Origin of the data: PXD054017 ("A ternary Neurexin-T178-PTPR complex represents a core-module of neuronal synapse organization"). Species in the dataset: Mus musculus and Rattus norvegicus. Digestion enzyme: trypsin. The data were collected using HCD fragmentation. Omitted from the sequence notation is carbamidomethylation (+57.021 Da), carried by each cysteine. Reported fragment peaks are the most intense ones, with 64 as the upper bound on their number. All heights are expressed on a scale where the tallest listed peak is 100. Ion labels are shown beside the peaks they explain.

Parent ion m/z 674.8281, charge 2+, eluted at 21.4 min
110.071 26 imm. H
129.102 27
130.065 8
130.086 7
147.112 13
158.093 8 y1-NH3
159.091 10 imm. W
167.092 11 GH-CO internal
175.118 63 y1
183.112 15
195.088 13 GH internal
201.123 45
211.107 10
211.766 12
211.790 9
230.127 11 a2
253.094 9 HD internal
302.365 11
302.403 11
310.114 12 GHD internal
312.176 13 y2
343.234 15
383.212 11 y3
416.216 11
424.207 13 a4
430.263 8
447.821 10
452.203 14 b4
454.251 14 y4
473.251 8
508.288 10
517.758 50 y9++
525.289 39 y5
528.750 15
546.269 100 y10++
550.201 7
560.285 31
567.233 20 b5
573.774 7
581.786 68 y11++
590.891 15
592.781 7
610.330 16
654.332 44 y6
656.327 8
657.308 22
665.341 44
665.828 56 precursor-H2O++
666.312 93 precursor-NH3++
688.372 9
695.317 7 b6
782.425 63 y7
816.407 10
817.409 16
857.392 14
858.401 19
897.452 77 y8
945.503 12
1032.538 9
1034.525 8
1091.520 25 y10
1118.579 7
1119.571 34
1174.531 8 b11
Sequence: WAGHDKEAAAHR (confidence 99%)
Modified residues: none; Elemental formula: C58H85N21O17; Matched intensity: 62%; Backbone bonds with an ion: 11 of 11; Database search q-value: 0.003; Neutral mass: 1347.642 Da; Cleavage: one end was not made by the enzyme